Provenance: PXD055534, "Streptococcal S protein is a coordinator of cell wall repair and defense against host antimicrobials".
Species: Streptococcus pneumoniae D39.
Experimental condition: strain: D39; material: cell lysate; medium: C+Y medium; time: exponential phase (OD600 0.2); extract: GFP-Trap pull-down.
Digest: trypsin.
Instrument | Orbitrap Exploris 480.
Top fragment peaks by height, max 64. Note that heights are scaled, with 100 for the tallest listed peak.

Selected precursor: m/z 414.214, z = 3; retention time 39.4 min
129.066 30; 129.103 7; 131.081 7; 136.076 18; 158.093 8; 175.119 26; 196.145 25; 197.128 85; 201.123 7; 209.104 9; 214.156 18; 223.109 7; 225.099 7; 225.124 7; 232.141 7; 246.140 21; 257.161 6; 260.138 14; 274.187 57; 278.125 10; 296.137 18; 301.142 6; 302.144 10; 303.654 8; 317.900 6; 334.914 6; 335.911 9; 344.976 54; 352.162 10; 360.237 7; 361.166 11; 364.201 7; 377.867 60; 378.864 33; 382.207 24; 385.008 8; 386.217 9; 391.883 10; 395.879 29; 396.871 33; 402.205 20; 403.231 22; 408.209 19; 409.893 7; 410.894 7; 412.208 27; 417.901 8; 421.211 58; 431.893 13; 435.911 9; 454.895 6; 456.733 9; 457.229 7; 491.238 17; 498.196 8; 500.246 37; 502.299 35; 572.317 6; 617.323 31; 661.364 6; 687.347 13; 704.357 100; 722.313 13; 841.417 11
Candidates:
1. QISAHSDVEVR 99%
Formula: C51H85N17O19
Monoisotopic mass: 1239.6208 Da
Bonds covered: 9 of 10
Precursor neutral mass: 1239.620 Da
Order not shown by the fragments: Q1-I2
Fragment assignments: 158.093 y1-17, 175.119 y1, 201.123 int. IS, 209.104 int. AH, 214.156 a2, 225.099 int. HS, 225.124 b2-17, 257.161 y2-17, 260.138 b5-18^2, 274.187 y2, 278.125 int. SAH-18, 296.137 int. SAH, 303.654 b6-18^2, 361.166 b7-18^2, 382.207 b4-18, 403.231 y3, 408.209 precursor-18^3, 412.208 y7-18^2, 421.211 y7^2, 456.733 y8^2, 491.238 y9-18^2, 500.246 y9^2, 502.299 y4, 617.323 y5, 704.357 y6, 722.313 b7-17, 841.417 y7